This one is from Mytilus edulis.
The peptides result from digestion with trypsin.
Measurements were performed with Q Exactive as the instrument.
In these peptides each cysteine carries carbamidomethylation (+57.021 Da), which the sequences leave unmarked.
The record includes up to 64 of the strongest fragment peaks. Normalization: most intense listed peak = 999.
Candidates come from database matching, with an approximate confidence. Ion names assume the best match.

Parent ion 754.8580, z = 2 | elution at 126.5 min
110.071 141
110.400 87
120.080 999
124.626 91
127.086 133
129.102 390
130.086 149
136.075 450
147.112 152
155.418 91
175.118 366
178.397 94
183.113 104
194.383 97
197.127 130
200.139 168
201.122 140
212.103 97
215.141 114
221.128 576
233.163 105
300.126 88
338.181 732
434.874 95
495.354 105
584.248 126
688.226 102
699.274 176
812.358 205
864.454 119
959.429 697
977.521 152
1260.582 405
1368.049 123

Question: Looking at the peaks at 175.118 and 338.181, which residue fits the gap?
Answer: A gap of 163.063 fits tyrosine (Y), residue mass 163.063.

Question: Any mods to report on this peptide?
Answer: Nope.

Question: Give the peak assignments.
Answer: 120.080 is imm F, 136.075 is imm Y, 175.118 is y1, 221.128 is a2, 338.181 is y2, 584.248 is y4, 699.274 is y5, 812.358 is y6, 959.429 is y7, 1260.582 is y10

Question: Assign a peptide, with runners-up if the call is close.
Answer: TFSTLFIDMDYR
P(correct): 99%

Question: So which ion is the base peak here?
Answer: At m/z 120.080: imm F, corresponding to the immonium ion of phenylalanine.

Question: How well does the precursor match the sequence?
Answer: The error is -0.2 ppm, given a calculated m/z of 754.8581.

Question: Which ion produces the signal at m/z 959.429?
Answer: m/z 959.429 is due to y7, that is, the last 7 residues (FIDMDYR), charge 1+.

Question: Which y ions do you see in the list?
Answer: y1, y2, y4, y5, y6, y7 and y10.